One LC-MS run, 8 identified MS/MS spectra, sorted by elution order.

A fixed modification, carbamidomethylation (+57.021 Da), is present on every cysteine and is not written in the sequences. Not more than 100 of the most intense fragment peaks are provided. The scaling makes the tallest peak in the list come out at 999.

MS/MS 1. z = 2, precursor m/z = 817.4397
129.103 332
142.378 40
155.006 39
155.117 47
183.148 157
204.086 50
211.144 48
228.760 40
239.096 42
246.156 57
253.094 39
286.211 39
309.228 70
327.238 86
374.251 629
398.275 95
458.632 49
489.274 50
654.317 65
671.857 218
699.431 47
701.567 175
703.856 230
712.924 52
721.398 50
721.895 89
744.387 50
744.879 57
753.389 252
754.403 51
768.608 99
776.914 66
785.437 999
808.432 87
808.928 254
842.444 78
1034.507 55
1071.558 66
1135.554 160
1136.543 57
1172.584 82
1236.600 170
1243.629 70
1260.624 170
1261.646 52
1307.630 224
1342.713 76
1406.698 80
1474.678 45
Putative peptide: KVVATTQM[Oxidation]QAADARK
Confidence: firm, 99%
Lower-ranked matches: n/a
Modifications: oxidation on M8; Elemental formula: C67H120N22O23S; Calculated mass: 1632.8617 Da; Bonds covered: 9 of 14; From protein: Aminopeptidase N (ANPEP, P15144); Neutral mass: 1632.865 Da
Peak assignments:
374.25  y3
489.27  y4
1034.51  y9
1135.55  y10
1236.60  y11
1307.63  y12
654.32  y12++
1406.70  y13
703.86  y13++
753.39  y14++
327.24  b3
398.28  b4
1260.62  b12
744.39  b14++
129.10  y1-H2O
842.44  y8-CH4SO
1071.56  y10-CH4SO
1243.63  y12-CH4SO
1342.71  y13-CH4SO
671.86  y13-CH4SO++
744.88  y14-NH3++
211.14  b2-NH3
309.23  b3-H2O
785.44  parent-CH4SO++
808.43  parent-H2O++
808.93  parent-NH3++

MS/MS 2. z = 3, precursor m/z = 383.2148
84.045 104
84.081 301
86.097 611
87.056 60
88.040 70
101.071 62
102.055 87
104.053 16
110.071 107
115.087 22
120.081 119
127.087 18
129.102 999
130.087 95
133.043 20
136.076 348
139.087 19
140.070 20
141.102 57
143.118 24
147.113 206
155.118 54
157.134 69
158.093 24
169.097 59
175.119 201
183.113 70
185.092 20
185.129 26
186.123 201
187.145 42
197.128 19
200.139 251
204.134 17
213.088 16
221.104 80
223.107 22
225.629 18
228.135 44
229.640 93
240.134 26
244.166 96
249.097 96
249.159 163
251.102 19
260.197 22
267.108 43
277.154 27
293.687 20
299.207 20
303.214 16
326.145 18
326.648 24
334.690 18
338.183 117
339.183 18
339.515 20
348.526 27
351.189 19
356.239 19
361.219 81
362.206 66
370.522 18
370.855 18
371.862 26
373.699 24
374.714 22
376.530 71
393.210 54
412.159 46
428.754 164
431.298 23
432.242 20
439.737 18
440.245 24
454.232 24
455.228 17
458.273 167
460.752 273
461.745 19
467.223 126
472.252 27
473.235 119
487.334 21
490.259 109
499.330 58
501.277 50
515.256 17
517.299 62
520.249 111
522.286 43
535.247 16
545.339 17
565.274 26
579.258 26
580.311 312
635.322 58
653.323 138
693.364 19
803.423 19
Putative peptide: NLGGIKDM[Oxidation]KR
Confidence: firm, 99%
Lower-ranked matches: n/a
Modifications: oxidation on M8; Elemental formula: C47H86N16O15S; Calculated mass: 1146.6179 Da; Bonds covered: 8 of 9; Neutral mass: 1146.623 Da
Peak assignments:
175.12  y1
303.21  y2
225.63  y3++
565.27  y4
693.36  y5
432.24  y7++
460.75  y8++
517.30  y9++
228.14  b2
158.09  y1-NH3
501.28  y4-CH4SO
338.18  y5-H2O++
428.75  y8-CH4SO++
87.06  a1
200.14  a2
299.21  internal GIK
84.08  Imm-K-NH3
86.10  Imm-L/I
88.04  Imm-D
104.05  Imm-M

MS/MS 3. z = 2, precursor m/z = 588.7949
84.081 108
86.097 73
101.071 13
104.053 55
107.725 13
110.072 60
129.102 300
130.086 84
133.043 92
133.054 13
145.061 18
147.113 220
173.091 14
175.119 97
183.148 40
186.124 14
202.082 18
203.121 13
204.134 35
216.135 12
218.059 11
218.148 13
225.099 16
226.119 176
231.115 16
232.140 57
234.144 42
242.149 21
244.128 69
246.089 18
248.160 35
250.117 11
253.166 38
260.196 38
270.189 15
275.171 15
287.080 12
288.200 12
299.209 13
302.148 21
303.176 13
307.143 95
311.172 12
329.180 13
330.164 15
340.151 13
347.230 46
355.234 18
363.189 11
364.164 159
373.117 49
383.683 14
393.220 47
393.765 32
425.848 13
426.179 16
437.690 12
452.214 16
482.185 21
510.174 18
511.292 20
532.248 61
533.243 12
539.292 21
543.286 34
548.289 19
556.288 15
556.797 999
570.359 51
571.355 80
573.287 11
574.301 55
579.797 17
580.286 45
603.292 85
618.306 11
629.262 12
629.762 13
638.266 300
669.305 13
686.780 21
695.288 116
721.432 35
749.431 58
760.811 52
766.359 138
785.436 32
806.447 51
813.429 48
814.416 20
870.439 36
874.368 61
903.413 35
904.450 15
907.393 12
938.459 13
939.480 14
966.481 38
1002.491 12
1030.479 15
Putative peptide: IREGM[Oxidation]PIGCK
Confidence: firm, 99%
Lower-ranked matches: n/a
Modifications: oxidation on M5; Elemental formula: C48H85N15O15S2; Calculated mass: 1175.5791 Da; Bonds covered: 6 of 9; Neutral mass: 1175.575 Da
Peak assignments:
147.11  y1
307.14  y2
364.16  y3
574.30  y5
907.39  y8
532.25  y9++
270.19  b2
603.29  b5
302.15  b5++
813.43  b7
870.44  b8
1030.48  b9
129.10  y1-H2O
130.09  y1-NH3
253.17  b2-NH3
539.29  b5-CH4SO
749.43  b7-CH4SO
806.45  b8-CH4SO
966.48  b9-CH4SO
785.44  a7
556.80  parent-CH4SO++
579.80  parent-H2O++
580.29  parent-NH3++
84.08  Imm-K-NH3
86.10  Imm-L/I
104.05  Imm-M
133.04  Imm-C(cam)

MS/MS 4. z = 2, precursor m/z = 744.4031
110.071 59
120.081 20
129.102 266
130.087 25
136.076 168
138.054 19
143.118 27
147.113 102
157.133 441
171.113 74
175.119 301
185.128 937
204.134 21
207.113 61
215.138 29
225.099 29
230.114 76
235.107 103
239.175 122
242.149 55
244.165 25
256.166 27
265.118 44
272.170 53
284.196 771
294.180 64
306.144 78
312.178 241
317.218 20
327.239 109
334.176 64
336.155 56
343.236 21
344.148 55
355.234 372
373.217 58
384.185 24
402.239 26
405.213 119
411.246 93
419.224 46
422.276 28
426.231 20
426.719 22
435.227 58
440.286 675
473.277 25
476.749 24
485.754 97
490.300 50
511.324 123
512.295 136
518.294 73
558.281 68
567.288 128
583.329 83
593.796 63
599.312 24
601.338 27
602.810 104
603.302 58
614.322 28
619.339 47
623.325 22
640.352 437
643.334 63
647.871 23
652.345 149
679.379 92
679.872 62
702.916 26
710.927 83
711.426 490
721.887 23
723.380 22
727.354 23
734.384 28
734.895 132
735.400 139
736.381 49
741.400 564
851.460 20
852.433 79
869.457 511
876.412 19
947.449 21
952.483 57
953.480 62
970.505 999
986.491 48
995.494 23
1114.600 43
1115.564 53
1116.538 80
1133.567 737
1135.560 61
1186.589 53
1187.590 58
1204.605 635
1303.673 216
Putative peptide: AIVAYTQTGATVHR
Confidence: firm, 99%
Lower-ranked matches: n/a
Modifications: none; Elemental formula: C65H106N20O20; Calculated mass: 1486.7892 Da; Bonds covered: 12 of 13; Neutral mass: 1486.792 Da
Peak assignments:
175.12  y1
312.18  y2
411.25  y3
512.30  y4
583.33  y5
640.35  y6
741.40  y7
869.46  y8
970.51  y9
485.75  y9++
1133.57  y10
567.29  y10++
1204.61  y11
602.81  y11++
1303.67  y12
652.35  y12++
185.13  b2
284.20  b3
355.23  b4
518.29  b5
619.34  b6
623.33  y6-NH3
852.43  y8-NH3
426.23  y8-H2O++
426.72  y8-NH3++
953.48  y9-NH3
476.75  y9-H2O++
1115.56  y10-H2O
1116.54  y10-NH3
558.28  y10-H2O++
1186.59  y11-H2O
1187.59  y11-NH3
593.80  y11-H2O++
643.33  y12-H2O++
601.34  b6-H2O
157.13  a2
327.24  a4
490.30  a5
735.40  parent-H2O++
143.12  internal VA-CO
171.11  internal VA
207.11  internal AY-CO
230.11  internal TQ
235.11  internal AY
265.12  internal YT
334.18  internal VAY
336.16  internal AYT
435.23  internal VAYT
110.07  Imm-H
136.08  Imm-Y

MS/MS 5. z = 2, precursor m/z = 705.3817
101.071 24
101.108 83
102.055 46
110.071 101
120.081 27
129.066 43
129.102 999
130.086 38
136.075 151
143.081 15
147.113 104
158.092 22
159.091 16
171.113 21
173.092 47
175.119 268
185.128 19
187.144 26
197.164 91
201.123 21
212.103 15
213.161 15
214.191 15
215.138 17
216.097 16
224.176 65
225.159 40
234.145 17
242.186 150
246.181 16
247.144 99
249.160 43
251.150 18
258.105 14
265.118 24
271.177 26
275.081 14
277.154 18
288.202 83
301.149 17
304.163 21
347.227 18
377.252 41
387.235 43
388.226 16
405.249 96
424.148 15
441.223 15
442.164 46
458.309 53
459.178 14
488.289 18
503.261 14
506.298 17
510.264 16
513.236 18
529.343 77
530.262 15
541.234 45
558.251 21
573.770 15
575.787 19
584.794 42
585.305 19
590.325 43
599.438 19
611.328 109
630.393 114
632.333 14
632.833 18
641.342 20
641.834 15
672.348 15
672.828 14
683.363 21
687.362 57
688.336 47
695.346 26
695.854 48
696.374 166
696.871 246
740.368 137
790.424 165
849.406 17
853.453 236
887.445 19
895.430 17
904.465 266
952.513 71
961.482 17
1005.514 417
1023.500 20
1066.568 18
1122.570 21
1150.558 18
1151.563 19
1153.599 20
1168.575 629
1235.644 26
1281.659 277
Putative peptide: KLYTNCTAAVLR
Confidence: firm, 99%
Lower-ranked matches: n/a
Modifications: only the fixed ones; Elemental formula: C61H104N18O18S; Calculated mass: 1408.7497 Da; Bonds covered: 11 of 11; Neutral mass: 1408.749 Da
Peak assignments:
175.12  y1
288.20  y2
458.31  y4
529.34  y5
630.39  y6
790.42  y7
904.47  y8
1005.51  y9
503.26  y9++
1168.58  y10
584.79  y10++
1281.66  y11
641.34  y11++
242.19  b2
405.25  b3
506.30  b4
1023.50  b9
1122.57  b10
1235.64  b11
158.09  y1-NH3
271.18  y2-NH3
887.45  y8-NH3
1150.56  y10-H2O
1151.56  y10-NH3
575.79  y10-H2O++
632.33  y11-H2O++
224.18  b2-H2O
225.16  b2-NH3
387.24  b3-H2O
388.23  b3-NH3
488.29  b4-H2O
101.11  a1
214.19  a2
377.25  a3
696.37  parent-H2O++
696.87  parent-NH3++
143.08  internal AA
171.11  internal AV
173.09  internal TA
213.16  internal VL
216.10  internal TN
249.16  internal LY-CO
265.12  internal YT
275.08  internal NC
277.15  internal LY
136.08  Imm-Y
632.83  y11-H2O++ isotope

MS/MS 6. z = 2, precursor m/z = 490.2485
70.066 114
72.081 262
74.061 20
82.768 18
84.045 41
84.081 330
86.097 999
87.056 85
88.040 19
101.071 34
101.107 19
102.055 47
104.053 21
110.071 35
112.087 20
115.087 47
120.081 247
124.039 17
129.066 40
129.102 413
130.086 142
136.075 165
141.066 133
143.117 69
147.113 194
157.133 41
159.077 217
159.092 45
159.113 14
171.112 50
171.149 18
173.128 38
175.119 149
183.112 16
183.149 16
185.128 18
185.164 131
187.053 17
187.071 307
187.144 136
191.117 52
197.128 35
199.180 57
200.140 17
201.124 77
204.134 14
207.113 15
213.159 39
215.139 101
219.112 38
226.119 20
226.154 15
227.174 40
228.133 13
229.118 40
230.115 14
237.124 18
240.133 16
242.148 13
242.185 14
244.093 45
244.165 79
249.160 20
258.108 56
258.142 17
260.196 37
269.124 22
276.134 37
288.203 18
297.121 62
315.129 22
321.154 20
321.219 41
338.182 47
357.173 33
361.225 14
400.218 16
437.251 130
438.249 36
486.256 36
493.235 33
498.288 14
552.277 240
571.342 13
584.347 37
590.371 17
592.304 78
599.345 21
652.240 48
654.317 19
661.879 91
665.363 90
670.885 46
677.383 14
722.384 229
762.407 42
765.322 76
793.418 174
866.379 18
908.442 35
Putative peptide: ADAGLDVYR
Confidence: good, 90%
Lower-ranked matches: n/a
Modifications: none; Elemental formula: C42H66N12O15; Calculated mass: 978.4771 Da; Bonds covered: 8 of 8; Neutral mass: 978.482 Da
Peak assignments:
175.12  y1
338.18  y2
437.25  y3
552.28  y4
665.36  y5
722.38  y6
793.42  y7
908.44  y8
187.07  b2
258.11  b3
315.13  b4
321.15  y2-NH3
297.12  b4-H2O
159.08  a2
230.12  a3
101.07  internal AG-CO
129.07  internal AG
143.12  internal GL-CO
171.11  internal GL
201.12  internal LD-CO
229.12  internal LD
242.15  internal AGL
244.09  internal DAG
72.08  Imm-V
86.10  Imm-L/I
88.04  Imm-D
112.09  Imm-R-NH3
136.08  Imm-Y

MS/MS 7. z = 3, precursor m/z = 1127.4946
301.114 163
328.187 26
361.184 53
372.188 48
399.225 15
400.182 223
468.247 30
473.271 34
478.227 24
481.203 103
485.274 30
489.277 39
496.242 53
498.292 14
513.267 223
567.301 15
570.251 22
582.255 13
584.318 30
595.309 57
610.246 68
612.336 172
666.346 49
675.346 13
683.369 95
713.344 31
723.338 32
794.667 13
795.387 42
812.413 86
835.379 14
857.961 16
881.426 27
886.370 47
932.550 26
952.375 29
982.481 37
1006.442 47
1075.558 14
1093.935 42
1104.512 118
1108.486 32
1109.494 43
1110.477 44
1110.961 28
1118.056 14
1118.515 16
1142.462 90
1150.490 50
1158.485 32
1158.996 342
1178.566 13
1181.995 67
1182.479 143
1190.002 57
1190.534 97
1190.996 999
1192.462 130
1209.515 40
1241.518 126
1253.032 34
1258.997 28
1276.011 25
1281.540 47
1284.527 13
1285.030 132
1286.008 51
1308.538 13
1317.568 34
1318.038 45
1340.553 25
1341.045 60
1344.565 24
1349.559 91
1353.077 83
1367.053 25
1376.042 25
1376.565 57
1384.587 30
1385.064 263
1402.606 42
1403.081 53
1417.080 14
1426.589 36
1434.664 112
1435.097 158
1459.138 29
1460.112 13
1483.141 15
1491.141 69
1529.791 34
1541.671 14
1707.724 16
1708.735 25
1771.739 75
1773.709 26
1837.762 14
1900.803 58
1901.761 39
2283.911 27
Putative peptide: NADVLVAESTPPGNDEPYTEQM[Oxidation]GNCGEKGER
Confidence: firm, 99%
Lower-ranked matches: n/a
Modifications: oxidation on M22; Elemental formula: C137H214N40O56S2; Calculated mass: 3379.4569 Da; Bonds covered: 18 of 30; From protein: Calcium-activated chloride channel regulator 1 (CLCA1, A8K7I4); Neutral mass: 3379.462 Da
Peak assignments:
361.18  y3
489.28  y4
675.35  y6
835.38  y7
1006.44  y9
1281.54  y11
1771.74  y15
886.37  y15++
1900.80  y16
1093.94  y19++
2283.91  y20
1142.46  y20++
1191.00  y21++
1241.52  y22++
1285.03  y23++
1349.56  y24++
1385.06  y25++
1491.14  y27++
301.11  b3
400.18  b4
513.27  b5
612.34  b6
683.37  b7
812.41  b8
1159.00  y21-CH4SO++
1182.00  y21-H2O++
1182.48  y21-NH3++
1209.52  y22-CH4SO++
1253.03  y23-CH4SO++
1276.01  y23-H2O++
1340.55  y24-H2O++
1341.05  y24-NH3++
1353.08  y25-CH4SO++
1376.04  y25-H2O++
1376.57  y25-NH3++
496.24  b5-NH3
595.31  b6-NH3
666.35  b7-NH3
795.39  b8-NH3
881.43  b9-H2O
982.48  b10-H2O
372.19  a4
485.27  a5
328.19  internal DVL
399.23  internal ADVL
481.20  internal PPGND
610.25  internal PPGNDE

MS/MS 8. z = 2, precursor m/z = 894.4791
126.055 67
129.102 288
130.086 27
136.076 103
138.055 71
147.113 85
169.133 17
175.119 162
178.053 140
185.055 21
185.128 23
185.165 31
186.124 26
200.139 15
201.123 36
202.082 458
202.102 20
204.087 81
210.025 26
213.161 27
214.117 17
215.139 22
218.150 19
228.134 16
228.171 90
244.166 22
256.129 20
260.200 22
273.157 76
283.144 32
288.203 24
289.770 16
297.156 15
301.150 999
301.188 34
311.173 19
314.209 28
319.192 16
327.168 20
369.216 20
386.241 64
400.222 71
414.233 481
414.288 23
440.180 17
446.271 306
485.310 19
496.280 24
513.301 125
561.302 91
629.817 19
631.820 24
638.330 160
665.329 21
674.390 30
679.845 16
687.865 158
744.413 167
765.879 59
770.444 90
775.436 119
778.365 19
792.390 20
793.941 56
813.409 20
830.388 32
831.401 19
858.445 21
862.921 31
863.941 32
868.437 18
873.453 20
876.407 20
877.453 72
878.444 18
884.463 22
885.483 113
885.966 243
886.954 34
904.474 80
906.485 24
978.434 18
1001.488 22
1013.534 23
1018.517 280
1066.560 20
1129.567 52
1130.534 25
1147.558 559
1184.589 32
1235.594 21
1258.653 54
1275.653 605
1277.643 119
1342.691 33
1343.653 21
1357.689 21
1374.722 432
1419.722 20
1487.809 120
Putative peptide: SNVIVKENETLDSALR
Confidence: firm, 99%
Lower-ranked matches: n/a
Modifications: none; Elemental formula: C75H130N22O28; Calculated mass: 1786.9425 Da; Bonds covered: 13 of 15; Neutral mass: 1786.944 Da
Peak assignments:
175.12  y1
288.20  y2
446.27  y4
561.30  y5
674.39  y6
775.44  y7
904.47  y8
1018.52  y9
1147.56  y10
1275.65  y11
638.33  y11++
1374.72  y12
687.87  y12++
1487.81  y13
744.41  y13++
793.94  y14++
202.08  b2
301.15  b3
414.23  b4
513.30  b5
770.44  b7
1013.53  b9
1342.69  b12
1001.49  y9-NH3
1130.53  y10-NH3
629.82  y11-NH3++
1357.69  y12-NH3
185.06  b2-NH3
283.14  b3-H2O
496.28  b5-NH3
273.16  a3
386.24  a4
485.31  a5
885.48  parent-H2O++
885.97  parent-NH3++
185.13  internal AL
185.17  internal VI-CO
186.12  internal NV-CO
213.16  internal VI
214.12  internal NV
215.14  internal TL
228.17  internal VK

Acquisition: Digestion: trypsin.